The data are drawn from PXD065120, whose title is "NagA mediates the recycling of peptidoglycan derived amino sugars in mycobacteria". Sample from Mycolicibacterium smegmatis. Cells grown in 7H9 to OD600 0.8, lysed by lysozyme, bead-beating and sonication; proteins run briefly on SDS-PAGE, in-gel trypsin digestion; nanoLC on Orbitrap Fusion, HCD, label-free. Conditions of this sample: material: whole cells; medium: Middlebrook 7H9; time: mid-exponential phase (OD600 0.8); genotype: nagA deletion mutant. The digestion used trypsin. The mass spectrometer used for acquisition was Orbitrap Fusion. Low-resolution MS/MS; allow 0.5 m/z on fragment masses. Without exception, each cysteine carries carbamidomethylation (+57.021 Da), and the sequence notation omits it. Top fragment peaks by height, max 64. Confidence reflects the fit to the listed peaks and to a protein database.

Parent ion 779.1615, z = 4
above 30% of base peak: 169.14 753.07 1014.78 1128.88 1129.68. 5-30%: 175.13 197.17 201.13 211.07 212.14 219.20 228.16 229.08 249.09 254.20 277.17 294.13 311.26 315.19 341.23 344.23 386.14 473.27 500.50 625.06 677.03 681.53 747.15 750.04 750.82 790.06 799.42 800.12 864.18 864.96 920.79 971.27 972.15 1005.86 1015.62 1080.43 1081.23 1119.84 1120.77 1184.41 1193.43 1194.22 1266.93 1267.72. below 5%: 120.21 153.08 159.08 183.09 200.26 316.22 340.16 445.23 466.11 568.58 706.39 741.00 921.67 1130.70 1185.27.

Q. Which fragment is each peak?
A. 175.13 -> y1 +R | 706.39 -> y6 | 568.58 -> y9²⁺ +SWR | 625.06 -> y10²⁺ +L | 681.53 -> y11²⁺ +L | 864.18 -> y14²⁺ +EVH | 920.79 -> y15²⁺ +L | 971.27 -> y16²⁺ +T | 1014.78 -> y17²⁺ +S | 677.03 -> y17³⁺ | 1080.43 -> y18²⁺ +M | 1128.88 -> y19²⁺ +P | 753.07 -> y19³⁺ | 1193.43 -> y20²⁺ +E | 1266.93 -> y21²⁺ +F | 386.14 -> b4 | 254.20 -> b3-H2O | 750.04 -> b14-H2O²⁺ or y12²⁺ | 799.42 -> y13²⁺ or b15-H2O²⁺ | 120.21 -> immonium F

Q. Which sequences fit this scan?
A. ASLNPVFEPMSTLEVHLLSWRPGLTYR (firm)

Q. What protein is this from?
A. 1,4-alpha-glucan branching enzyme GlgB (glgB, A0R1Y4), residues 251 to 277.

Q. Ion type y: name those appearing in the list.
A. y1, y6, y9, y10, y11, y14, y15, y16, y17, y18, y19, y20 and y21.

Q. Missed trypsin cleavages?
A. Missed sites: 0.

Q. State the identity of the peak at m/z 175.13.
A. m/z 175.13, ion y1, the last residue (R), charge 1+.